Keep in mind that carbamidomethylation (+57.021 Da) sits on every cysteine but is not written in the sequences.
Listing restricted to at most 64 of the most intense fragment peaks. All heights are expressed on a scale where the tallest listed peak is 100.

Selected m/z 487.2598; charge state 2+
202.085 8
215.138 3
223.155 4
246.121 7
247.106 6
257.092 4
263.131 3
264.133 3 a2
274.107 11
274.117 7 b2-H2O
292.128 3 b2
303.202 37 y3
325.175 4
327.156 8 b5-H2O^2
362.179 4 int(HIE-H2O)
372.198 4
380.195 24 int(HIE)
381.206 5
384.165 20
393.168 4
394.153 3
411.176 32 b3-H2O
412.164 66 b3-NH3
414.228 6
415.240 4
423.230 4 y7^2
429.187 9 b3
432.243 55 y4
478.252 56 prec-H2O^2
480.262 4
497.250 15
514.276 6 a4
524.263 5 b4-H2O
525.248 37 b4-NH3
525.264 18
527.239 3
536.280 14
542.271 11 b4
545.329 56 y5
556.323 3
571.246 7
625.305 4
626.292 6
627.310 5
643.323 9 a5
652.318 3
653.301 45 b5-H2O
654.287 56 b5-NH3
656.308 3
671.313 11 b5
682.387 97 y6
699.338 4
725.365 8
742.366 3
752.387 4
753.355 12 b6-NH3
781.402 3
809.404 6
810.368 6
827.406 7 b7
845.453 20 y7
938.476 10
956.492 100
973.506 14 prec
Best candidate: QYHIEVGK
Confidence: 99%
PTMs: none; Molecular formula: C44H68N12O13; Matched intensity: 68%; Bonds covered: 6 of 7; Precursor neutral mass: 972.505 Da

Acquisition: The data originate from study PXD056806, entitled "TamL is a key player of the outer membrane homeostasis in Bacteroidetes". The analysed material came from Flavobacterium johnsoniae. The sample: medium: CYE medium. The proteins had been digested by trypsin. Spectra from timsTOF Pro.